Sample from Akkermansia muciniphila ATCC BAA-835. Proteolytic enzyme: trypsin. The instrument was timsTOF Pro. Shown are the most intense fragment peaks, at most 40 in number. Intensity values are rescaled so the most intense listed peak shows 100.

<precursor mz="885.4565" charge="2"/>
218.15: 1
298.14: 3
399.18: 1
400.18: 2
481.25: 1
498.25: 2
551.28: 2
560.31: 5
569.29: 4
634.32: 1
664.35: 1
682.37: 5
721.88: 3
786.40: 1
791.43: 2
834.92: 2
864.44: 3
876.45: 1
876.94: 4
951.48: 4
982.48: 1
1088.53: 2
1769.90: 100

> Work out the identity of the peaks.
218.15 is y2; 560.31 is y5; 951.48 is y8; 1088.53 is y9; 721.88 is y13++; 786.40 is y14++; 834.92 is y15++; 399.18 is b4; 498.25 is b5; 569.29 is b6; 682.37 is b7; 982.48 is b9; 551.28 is b6-H2O; 664.35 is b7-H2O; 876.45 is precursor-H2O++; 876.94 is precursor-NH3++; 1769.90 is precursor

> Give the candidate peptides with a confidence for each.
TPEAVALHYIDNLDAK (very strong)

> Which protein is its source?
Metal dependent phosphohydrolase (Amuc_0847, B2UQE5), residues 291 to 306.

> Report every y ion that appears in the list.
y2, y5, y8, y9, y13, y14 and y15.